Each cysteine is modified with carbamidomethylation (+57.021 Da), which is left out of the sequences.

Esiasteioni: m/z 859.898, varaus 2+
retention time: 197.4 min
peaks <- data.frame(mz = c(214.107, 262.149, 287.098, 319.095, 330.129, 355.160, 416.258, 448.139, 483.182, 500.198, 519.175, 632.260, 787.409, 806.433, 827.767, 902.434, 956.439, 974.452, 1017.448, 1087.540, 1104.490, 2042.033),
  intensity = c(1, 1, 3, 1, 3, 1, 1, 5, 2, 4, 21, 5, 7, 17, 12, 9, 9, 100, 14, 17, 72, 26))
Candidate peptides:
  (+42.01)-M(+15.99)EEALLPSGSTPADSR, probable
Mods: acetylation on the N-terminus and oxidation on M1; Theoretical neutral mass: 1717.7829 Da; Explained intensity: 49%; Protein: EF-hand domain-containing protein (LOC112292695, A0A7I4F4W7)
Peaks accounted for: 262.149 [y(2)+], 319.095 [b(2)+], 330.129 [internal EEA], 448.139 [b(3)+], 519.175 [b(4)+], 632.260 [b(5)+], 956.439 [y(10)-H2O+], 974.452 [y(10)+], 1087.540 [y(11)+]

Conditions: Origin (species): Physcomitrium patens. The digestion used trypsin. The instrument was LTQ Orbitrap Velos.